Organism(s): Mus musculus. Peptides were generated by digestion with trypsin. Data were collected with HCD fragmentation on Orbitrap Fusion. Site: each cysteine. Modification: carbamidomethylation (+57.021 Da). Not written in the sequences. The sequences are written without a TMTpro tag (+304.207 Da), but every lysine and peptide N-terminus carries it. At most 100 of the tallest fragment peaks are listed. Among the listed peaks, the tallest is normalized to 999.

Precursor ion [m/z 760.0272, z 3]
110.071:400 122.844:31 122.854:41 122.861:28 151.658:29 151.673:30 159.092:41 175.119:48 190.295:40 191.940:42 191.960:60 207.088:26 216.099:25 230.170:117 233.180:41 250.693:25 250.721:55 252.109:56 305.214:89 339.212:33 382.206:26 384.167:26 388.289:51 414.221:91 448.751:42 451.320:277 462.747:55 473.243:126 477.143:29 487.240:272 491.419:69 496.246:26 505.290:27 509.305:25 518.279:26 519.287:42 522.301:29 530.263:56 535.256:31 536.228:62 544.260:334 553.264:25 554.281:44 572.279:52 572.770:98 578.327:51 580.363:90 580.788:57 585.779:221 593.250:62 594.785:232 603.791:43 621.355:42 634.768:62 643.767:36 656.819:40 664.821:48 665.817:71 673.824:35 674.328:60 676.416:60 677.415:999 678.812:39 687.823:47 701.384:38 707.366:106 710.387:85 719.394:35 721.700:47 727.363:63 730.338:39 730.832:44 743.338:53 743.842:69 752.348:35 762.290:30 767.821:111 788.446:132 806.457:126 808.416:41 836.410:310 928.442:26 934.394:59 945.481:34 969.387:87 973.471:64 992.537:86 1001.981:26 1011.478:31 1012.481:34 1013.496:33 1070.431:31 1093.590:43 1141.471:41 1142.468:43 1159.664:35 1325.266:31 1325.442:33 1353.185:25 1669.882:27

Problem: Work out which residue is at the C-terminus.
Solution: Lysine, written K.

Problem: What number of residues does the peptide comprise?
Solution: 13 residues long.

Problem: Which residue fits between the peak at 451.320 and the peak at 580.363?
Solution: The residue mass of glutamate (E) is 129.043, which matches the gap of 129.043.

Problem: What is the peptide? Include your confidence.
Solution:
#1 GFS(ph)EEHNTWEPEK | high, 99%

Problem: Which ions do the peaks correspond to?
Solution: 677.42 (y3), 110.07 (imm(H)), 544.26 (b7-H3PO4(2+)), 836.41 (b5-H3PO4), 451.32 (y1), 487.24 (b6-H3PO4(2+)), 594.79 (b8-H3PO4(2+)), 788.45 (y4-H2O), 806.46 (y4), 707.37 (b4-H3PO4), 580.36 (y2), 305.21 (tag ion), 992.54 (y5), 973.47 (b6-H3PO4), 727.36 (precursor-H3PO4(3+)), 593.25 (b7(2+)), 634.77 (b8-H2O(2+)), 536.23 (b6(2+)), 934.39 (b5), 252.11 (int HN), 578.33 (b3-H3PO4), 687.82 (b9-H3PO4(2+)), 1093.59 (y6), 159.09 (imm(W)), 643.77 (b8(2+)), 752.35 (b10-H3PO4(2+)), 339.21 (y3(2+)), 216.10 (int NT), 509.31 (b2)

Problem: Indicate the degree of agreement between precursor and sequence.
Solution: By calculation the m/z is 760.0273, which means an error of -0.1 ppm.

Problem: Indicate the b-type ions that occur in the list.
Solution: b2, b5, b6, b7 and b8.

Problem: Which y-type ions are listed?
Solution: y1, y2, y3, y4, y5 and y6.

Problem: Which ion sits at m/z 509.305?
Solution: m/z 509.305: b2, the first 2 residues (GF), charge 1+.